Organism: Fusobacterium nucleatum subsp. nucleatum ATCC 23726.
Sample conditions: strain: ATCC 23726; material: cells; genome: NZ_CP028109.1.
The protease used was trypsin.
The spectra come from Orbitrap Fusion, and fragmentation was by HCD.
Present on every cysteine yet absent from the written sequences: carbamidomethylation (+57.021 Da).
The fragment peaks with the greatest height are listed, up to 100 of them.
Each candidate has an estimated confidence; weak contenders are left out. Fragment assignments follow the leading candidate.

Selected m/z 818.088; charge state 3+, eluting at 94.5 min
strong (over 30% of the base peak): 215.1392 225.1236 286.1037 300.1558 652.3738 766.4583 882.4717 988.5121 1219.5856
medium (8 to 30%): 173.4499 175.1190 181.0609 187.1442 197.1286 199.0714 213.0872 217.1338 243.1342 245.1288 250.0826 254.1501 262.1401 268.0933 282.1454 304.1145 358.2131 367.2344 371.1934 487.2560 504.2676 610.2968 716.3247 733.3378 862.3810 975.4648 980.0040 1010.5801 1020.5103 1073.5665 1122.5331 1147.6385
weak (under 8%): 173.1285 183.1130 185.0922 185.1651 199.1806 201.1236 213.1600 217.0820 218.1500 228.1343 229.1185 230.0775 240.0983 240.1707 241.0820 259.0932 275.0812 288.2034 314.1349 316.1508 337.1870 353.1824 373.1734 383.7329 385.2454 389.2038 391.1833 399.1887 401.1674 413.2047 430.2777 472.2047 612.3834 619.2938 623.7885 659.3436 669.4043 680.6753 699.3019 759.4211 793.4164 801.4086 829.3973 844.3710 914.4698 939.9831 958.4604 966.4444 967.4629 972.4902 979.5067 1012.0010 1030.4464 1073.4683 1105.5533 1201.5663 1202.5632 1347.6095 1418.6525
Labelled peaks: 175.12 [y1], 215.14 [a2], 225.12 [b2-H2O], 228.13 [GLG internal], 243.13 [b2], 282.15 [b3-H2O], 288.20 [y2], 300.16 [b3], 383.73 [y8++], 612.38 [y6], 652.37 [y12++], 669.40 [y7], 759.42 [y14++], 766.46 [y8], 882.47 [y16-CH4SO++], 914.47 [y16++], 988.51 [y18-CH4SO++], 1010.58 [y10], 1012.00 [y18-NH3++], 1020.51 [y18++], 1073.57 [y20-CH4SO++], 1105.55 [y20++], 1147.64 [y11]
Peptide call: ELGIPDYM(+15.99)VDRHPFPGPGLGIR
ID confidence: high
Molecular formula: C111H170N30O31S
Calculated mass: 2451.2369 Da
Intensity explained: 38%
Species: Fusobacterium nucleatum
Precursor neutral mass: 2451.242 Da